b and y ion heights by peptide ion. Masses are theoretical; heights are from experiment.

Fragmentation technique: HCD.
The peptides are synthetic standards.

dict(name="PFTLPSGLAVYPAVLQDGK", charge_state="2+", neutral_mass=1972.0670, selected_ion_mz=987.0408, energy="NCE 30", mz_array=np.array([147.113,204.134,245.128,319.161,346.176,447.220,459.260,556.313,560.304,643.345,659.372,700.366,730.409,757.914,813.451,814.456,827.462,884.488,983.556,990.525,1089.594,1146.619,1160.631,1273.715,1314.709,1330.737,1413.778,1417.769,1514.821,1627.905,1728.953]), intensity_array=np.array([2,8,35,8,100,10,24,4,20,2,7,4,2,8,5,7,63,6,6,32,13,5,18,4,1,7,2,5,67,2,2]), annotation=["y1","y2","b2","y3","b3","y4","b4","b5","y5","b6","y6","b7","y7","y15++","b8","y16++","y8","b9","b10","y9","y10","b11","y11","y12","b13","y13","b14","y14","y15","y16","y17"])

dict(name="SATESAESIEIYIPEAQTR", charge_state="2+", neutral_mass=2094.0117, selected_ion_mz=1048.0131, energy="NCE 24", mz_array=np.array([175.119,276.167,389.167,404.225,475.262,676.278,701.358,763.310,814.442,876.395,977.505,1005.437,1090.589,1118.521,1219.632,1281.584,1332.716,1419.748,1548.790,1619.828]), intensity_array=np.array([3,2,2,4,2,6,100,6,23,4,43,14,16,7,27,5,7,11,5,3]), annotation=["y1","y2","b4","y3","y4","b7","y6","b8","y7","b9","y8","b10","y9","b11","y10","b12","y11","y12","y13","y14"])

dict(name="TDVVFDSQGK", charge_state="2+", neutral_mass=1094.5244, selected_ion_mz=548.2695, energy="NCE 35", mz_array=np.array([147.113,204.134,217.082,316.150,332.193,341.164,390.698,415.219,419.225,440.232,534.252,681.320,780.389,879.457,994.484]), intensity_array=np.array([6,14,100,61,9,1,1,5,34,1,28,89,56,21,4]), annotation=["y1","y2","b2","b3","y3","y6++","y7++","b4","y4","y8++","y5","y6","y7","y8","y9"])

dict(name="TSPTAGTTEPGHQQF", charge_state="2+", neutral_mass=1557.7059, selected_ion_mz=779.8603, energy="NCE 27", mz_array=np.array([166.086,189.087,294.145,387.187,422.203,458.225,515.246,559.262,616.284,616.294,637.294,685.820,697.321,713.337,717.341,729.336,842.379,846.384,943.427,943.437,1044.474,1101.496,1137.517,1172.533,1265.576,1273.581,1370.634]), intensity_array=np.array([1,3,3,3,5,5,2,2,3,3,1,100,2,39,1,5,6,3,9,9,5,20,1,10,1,4,4]), annotation=["y1","b2","y2","b4","y3","b5","b6","y4","y5","b7","y12++","y13++","b14++","y6","b8","y14++","y7","b9","y8","b10","y9","y10","b12","y11","b13","y12","y13"])

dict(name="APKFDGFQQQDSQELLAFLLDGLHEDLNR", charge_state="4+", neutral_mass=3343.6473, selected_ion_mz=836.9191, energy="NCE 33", mz_array=np.array([169.097,175.119,289.162,297.192,392.191,402.246,444.261,446.222,477.244,510.251,517.273,534.757,559.287,574.280,591.299,616.309,631.794,646.315,647.841,675.310,721.375,739.339,756.894,763.377,783.374,803.860,813.436,860.402,869.978,891.436,896.458,934.499,953.480,998.529,1019.495,1019.505,1042.045,1068.507,1099.558,1181.591,1294.675,1441.743,1512.781]), intensity_array=np.array([28,23,12,14,26,44,12,16,32,13,27,21,22,7,36,13,20,44,54,9,64,12,100,48,63,16,76,10,51,45,15,28,68,21,32,32,15,67,19,54,28,14,20]), annotation=["b2","y1","y2","b3","y6++","y3","b4","b8++","y8++","b9++","y4","y9++","b5","b10++","y10++","b6","b11++","y5","y11++","b12++","y12++","b13++","y13++","b7","y6","b14++","y14++","b15++","y15++","b8","y7","y16++","y8","y17++","b9","b27+++","y18++","y9","y19++","y10","y11","y12","y13"])